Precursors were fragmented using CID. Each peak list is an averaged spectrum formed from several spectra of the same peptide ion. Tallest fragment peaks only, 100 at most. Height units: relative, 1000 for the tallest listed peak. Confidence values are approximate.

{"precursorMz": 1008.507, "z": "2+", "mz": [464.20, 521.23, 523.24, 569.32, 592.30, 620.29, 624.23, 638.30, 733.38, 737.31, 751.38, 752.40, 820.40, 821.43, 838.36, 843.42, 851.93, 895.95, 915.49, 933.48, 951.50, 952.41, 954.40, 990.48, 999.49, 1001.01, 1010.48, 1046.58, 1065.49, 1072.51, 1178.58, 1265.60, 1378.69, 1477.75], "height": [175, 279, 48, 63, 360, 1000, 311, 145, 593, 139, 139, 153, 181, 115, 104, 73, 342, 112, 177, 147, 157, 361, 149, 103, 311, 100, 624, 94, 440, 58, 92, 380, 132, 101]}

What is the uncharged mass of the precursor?
The m/z less the proton mass (1.00728), all multiplied by 2, is 2014.999 Da.

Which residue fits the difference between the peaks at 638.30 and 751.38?
They sit 113.08 apart, and that matches leucine or isoleucine (L/I) (residue mass 113.08).

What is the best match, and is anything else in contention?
{"EPSPQVLSIINTLC(+57.02)SDSR": 0.99}

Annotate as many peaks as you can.
mz,ion
464.20,y4
521.23,b5-H2O
620.29,b6-H2O
624.23,y5
638.30,b6
733.38,b7-H2O
737.31,y6
751.38,b7
820.40,b8-H2O
838.36,y7
843.42,y15-NH3^2
851.93,y15^2
933.48,b9-H2O
951.50,b9
952.41,y8
999.49,precursor-H2O^2
1046.58,b10-H2O
1065.49,y9
1178.58,y10
1265.60,y11
1378.69,y12
1477.75,y13

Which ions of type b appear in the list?
b6, b7 and b9.